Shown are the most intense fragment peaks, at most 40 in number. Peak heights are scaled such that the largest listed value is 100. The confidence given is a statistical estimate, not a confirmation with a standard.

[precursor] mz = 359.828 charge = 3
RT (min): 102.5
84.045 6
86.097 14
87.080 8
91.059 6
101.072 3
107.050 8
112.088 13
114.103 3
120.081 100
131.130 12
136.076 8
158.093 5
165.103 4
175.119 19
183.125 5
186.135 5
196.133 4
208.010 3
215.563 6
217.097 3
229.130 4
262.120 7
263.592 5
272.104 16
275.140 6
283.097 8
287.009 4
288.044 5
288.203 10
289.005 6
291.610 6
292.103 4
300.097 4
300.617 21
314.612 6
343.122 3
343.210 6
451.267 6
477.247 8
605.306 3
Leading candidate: EEEEEKER (prob. 60%)
Observed mass: 1076.462 Da
Peak labels: y(1) +R (175.119); y(1)-NH3 (158.093); Imm-E-H2O (84.045); Imm-R-NH3 (112.088)

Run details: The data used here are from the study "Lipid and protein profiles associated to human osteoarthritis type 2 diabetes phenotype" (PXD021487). The sample under study is from Homo sapiens. Conditions of this sample: material: cartilage; clinical group: osteoarthritis. Proteins were digested with trypsin. Fragmentation by HCD; spectra measured on Q Exactive.